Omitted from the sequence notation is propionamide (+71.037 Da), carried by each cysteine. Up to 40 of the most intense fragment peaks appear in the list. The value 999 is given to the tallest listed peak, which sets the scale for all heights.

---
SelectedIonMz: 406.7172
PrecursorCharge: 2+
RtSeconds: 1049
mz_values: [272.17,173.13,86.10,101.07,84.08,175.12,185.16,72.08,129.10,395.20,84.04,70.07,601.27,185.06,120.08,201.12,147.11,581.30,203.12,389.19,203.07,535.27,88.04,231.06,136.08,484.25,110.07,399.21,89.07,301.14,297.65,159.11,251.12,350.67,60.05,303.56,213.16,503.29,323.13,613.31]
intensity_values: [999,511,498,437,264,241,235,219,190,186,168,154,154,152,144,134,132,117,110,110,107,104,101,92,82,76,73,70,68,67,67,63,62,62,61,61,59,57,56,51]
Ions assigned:
y1: 175.12
y2: 272.17
y4: 484.25
b2: 201.12
y5-H2O²⁺: 297.65
a1: 60.05
a2: 173.13
immonium P: 70.07
immonium Q-NH3: 84.04
immonium L/I: 86.10
immonium D: 88.04
immonium Q: 101.07
Proposed sequence: SLQPDPR (confidence 0.95)
Mass error: +1.3 ppm | Explained intensity: 52% | Protein: Dedicator of cytokinesis 8 (DOCK8, E1BNA6) | Location: 233-239 | Species: Bos taurus | Precursor neutral mass: 811.420 Da | Order not shown by the fragments: S1-L2, P4-D5

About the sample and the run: The sample derives from Bos taurus. Sample details: strain: German Holstein; material: kidney cortex and medulla; medium: total mixed ration, 15% crude protein. Protein digestion was performed with trypsin. Spectra were acquired on Q Exactive HF.